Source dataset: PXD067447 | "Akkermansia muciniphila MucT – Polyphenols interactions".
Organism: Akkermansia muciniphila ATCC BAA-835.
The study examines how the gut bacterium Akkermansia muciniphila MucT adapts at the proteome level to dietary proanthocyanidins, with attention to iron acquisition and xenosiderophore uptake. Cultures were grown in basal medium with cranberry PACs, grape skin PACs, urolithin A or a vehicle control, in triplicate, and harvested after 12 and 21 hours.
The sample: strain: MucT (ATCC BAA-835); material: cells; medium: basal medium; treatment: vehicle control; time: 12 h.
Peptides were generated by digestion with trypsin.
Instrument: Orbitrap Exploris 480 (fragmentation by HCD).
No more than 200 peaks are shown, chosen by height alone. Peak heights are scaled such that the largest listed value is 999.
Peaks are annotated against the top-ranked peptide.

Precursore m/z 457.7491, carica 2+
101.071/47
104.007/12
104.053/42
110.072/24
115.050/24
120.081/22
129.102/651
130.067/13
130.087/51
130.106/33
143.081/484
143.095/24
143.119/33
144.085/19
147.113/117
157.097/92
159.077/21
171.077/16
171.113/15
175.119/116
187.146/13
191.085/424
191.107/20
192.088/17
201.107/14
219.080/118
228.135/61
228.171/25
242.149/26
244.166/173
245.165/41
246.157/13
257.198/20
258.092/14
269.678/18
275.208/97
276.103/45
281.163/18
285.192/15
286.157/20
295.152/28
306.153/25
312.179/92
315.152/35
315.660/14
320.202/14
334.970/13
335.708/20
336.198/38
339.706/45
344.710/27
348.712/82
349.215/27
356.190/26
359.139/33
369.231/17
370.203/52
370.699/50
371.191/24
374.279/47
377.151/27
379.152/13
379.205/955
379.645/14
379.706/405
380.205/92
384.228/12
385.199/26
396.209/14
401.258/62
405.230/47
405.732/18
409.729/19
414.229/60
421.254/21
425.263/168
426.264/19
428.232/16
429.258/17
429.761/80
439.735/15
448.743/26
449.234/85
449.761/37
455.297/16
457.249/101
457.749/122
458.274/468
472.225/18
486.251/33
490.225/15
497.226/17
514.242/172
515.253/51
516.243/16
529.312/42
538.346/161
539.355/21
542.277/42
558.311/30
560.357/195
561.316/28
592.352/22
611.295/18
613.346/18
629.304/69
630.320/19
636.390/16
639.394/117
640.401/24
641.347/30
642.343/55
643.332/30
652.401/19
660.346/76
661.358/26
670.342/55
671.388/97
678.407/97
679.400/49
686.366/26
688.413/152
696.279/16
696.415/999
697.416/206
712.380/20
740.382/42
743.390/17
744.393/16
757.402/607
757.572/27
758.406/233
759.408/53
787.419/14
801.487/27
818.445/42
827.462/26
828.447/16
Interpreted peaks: 104.053 imm. M; 110.072 imm. H; 175.119 y1; 191.085 a2; 192.088 a2 M+1; 219.080 b2; 258.092 b3-H2O; 269.678 y4^2+; 276.103 b3; 295.152 y2-NH3; 312.179 y2; 320.202 y5^2+; 339.706 y6-H2O^2+; 348.712 y6^2+; 349.215 y6^2+ M+1; 359.139 b4-H2O; 377.151 b4; 405.230 y7-H2O^2+; 405.732 y7-H2O^2+ M+1; 414.229 y7^2+; 425.263 y3; 426.264 y3 M+1; 448.743 prec-H2O^2+; 449.234 prec-NH3^2+; 457.749 prec^2+; 472.225 b5-H2O; 538.346 y4; 639.394 y5; 640.401 y5 M+1; 678.407 y6-H2O; 679.400 y6-NH3; 696.415 y6; 697.416 y6 M+1; 712.380 a7; 740.382 b7; 827.462 y7
Suggested sequence: SMGTLLHR, probability 99%
PTMs: none | From protein: Transposase IS200-like domain-containing protein (Amuc_2050, B2UP89) | Species: Akkermansia muciniphila
Likely interfering peptide: GGLQWVKK, charge 2, m/z 458.28; its peaks: 115.050 b2; 147.113 y1; 228.135 b3; 275.208 y2; 374.279 y3; 542.277 b5; 560.357 y4; 641.347 b6; 688.413 y5